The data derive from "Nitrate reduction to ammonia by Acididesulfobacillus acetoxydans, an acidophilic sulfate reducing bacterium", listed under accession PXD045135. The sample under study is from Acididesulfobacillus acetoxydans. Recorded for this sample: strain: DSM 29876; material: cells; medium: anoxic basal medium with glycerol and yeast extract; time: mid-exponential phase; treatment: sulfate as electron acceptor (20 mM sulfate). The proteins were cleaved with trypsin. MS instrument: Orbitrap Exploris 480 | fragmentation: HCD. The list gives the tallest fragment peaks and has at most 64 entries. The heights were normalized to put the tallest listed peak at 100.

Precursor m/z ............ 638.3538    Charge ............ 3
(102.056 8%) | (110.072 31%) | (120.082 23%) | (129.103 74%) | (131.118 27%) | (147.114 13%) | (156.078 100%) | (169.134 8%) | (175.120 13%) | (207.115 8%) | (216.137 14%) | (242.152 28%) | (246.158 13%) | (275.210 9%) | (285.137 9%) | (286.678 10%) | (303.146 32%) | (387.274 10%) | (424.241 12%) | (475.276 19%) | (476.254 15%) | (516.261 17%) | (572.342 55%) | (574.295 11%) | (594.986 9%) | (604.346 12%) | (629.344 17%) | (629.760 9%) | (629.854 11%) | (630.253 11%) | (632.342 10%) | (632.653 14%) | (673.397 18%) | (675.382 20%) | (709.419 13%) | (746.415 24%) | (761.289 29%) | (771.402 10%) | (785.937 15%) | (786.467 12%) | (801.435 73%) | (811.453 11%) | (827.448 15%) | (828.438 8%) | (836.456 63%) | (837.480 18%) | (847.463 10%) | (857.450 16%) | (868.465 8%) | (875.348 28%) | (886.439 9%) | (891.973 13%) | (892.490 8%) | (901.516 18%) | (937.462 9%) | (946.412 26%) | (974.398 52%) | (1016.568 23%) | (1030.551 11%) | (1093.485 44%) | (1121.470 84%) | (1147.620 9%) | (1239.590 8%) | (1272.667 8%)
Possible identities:
* LQTGKIGNAEDLTPAEKK - 99%
Elemental formula: C82H141N23O29; Calculated mass: 1912.0266 Da; Matched intensity: 30%; Cleavages seen: 10 of 17; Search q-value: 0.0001; Protein: 2Fe-2S ferredoxin-type iron-sulfur binding domain protein (DEACI_1433, A0A8S0X4H8); Protein positions: 49-66; Protein's organism: Acididesulfobacillus acetoxydans; Order not fixed by the main ion series: L1-Q2, G4-I6, G7-A9, P14-E16
Annotation:
129.103 y1-H2O
836.456 y16++
572.342 y5
242.152 b2
746.415 b15-H2O++
901.516 y8
673.397 y6
827.448 y16-H2O++
785.937 y15++
147.114 y1
891.973 y17-NH3++
786.467 y7
1030.551 y9
286.678 y5++
632.342 p-H2O+++
275.210 y2
1272.667 y12
102.056 immonium E
Likely also present: AYFREVGNETAAKTEAR, 3+, precursor 638.32. Ions: y1 175.120, y2 246.158, y4 476.254, y5 604.346, y6 675.382, b8 937.462